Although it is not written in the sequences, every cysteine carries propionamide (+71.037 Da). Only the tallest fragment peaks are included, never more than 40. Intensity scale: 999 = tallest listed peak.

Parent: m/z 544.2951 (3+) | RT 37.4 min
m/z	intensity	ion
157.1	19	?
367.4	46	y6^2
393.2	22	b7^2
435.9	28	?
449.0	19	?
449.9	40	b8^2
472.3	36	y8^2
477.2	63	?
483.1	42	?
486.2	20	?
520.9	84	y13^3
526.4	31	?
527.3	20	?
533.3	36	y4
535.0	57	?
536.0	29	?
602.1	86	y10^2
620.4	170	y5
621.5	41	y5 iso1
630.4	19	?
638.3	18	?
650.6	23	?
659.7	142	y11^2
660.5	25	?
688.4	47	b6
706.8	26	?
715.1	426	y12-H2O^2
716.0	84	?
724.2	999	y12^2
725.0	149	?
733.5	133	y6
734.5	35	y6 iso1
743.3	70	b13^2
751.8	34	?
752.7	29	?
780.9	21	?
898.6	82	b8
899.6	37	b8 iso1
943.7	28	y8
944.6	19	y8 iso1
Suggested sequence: AIEDKMPLLSEKEK (very high, 99%)
Chemical formula: C71H123N17O24S; Mass error: -0.8 ppm; Explained intensity: 77%; Bonds covered: 10 of 13; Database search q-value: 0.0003; Measured neutral mass: 1629.863 Da; Order not fixed by the main ion series: K5-M6, E11-E13

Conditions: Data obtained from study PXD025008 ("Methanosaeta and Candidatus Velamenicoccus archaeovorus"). Experimental condition: run type: fraction series; organism: Methanosaeta and Candidatus Velamenicoccus archaeovorus (enrichment culture); material: cells; medium: methanogenic medium with limonene as carbon source; extract: 10 000 S pellet (10kS cells); fraction: gel slice 10. Digestion was done with trypsin. Recorded with CID fragmentation (instrument: LTQ Orbitrap Velos). The fragment scans are low resolution (about ±0.5 m/z).